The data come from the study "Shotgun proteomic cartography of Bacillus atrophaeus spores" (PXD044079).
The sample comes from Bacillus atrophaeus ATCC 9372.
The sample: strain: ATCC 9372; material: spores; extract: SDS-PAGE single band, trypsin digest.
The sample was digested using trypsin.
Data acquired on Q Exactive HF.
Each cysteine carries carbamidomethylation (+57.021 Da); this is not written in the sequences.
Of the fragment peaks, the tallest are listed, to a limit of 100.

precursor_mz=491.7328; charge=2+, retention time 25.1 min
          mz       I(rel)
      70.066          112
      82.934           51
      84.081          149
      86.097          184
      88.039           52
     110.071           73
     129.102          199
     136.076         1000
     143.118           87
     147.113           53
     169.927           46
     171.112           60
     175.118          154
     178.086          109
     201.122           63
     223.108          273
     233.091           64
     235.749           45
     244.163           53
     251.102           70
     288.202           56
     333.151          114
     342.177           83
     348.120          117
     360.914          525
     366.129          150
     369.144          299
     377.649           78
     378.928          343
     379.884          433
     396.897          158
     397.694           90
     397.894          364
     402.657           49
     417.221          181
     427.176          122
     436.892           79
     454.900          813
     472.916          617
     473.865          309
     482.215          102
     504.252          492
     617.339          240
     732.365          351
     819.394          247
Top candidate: YSDLSGGQR
Confidence: 99%
PTMs: none | Calculated mass: 981.4516 Da | Precursor error: -0.5 ppm | Share of listed intensity explained: 38% | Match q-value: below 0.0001 | From protein: Nod factor export ATP-binding protein I (BATR1942_00940, A0ABM5LTR4) | Observed mass: 981.451 Da | Residues the ladder does not order: G6-Q8
Peak annotations: y1 at 175.12 | y4 at 417.22 | y5 at 504.25 | y6 at 617.34 | y7 at 732.37 | y8 at 819.39 | b2 at 251.10 | b3 at 366.13 | b2-H2O at 233.09 | b3-H2O at 348.12 | a2 at 223.11 | imm. L/I at 86.10 | imm. D at 88.04 | imm. Y at 136.08